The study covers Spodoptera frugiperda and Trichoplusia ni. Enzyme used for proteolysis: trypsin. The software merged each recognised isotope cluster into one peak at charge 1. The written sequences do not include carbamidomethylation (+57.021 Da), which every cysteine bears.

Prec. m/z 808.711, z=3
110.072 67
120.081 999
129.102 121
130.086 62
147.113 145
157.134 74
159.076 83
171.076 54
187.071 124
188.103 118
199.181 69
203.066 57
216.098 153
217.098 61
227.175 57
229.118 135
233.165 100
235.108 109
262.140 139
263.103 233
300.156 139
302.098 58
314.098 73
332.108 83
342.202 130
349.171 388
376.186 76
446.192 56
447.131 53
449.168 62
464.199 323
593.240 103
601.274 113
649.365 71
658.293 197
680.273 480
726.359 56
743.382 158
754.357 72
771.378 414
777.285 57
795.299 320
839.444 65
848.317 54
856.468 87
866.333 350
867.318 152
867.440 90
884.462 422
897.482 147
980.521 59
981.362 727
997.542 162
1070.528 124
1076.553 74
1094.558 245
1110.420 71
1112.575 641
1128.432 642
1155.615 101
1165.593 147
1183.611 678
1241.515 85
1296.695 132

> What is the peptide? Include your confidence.
NTTFHGILLDALFDADSEDSDK
Probability: 99%

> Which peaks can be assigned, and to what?
y1 147.11 | y2 262.14 | y3 349.17 | y4 464.20 | y5 593.24 | y6 680.27 | y7 795.30 | y8 866.33 | y9 981.36 | y10 1128.43 | y11 1241.52 | b2 216.10 | b5 601.27 | b6 658.29 | b7 771.38 | b8 884.46 | b9 997.54 | b10 1112.58 | b11 1183.61 | b12 1296.70 | y1-H2O 129.10 | y1-NH3 130.09 | y4-H2O 446.19 | y7-H2O 777.29 | y10-H2O 1110.42 | b7-NH3 754.36 | b8-NH3 867.44 | b9-NH3 980.52 | b10-H2O 1094.56 | b11-H2O 1165.59 | a2 188.10 | a7 743.38 | a8 856.47 | a11 1155.62 | DA-CO internal 159.08 | DA internal 187.07 | IL-CO internal 199.18 | DS internal 203.07 | IL internal 227.18 | LD internal 229.12 | FD-CO internal 235.11 | FD internal 263.10 | LDA internal 300.16 | DAD internal 302.10 | DSE-H2O internal 314.10 | DSE internal 332.11 | LLD internal 342.20 | LFD internal 376.19 | FDAD internal 449.17 | imm H 110.07 | imm F 120.08

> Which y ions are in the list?
y1, y2, y3, y4, y5, y6, y7, y8, y9, y10 and y11.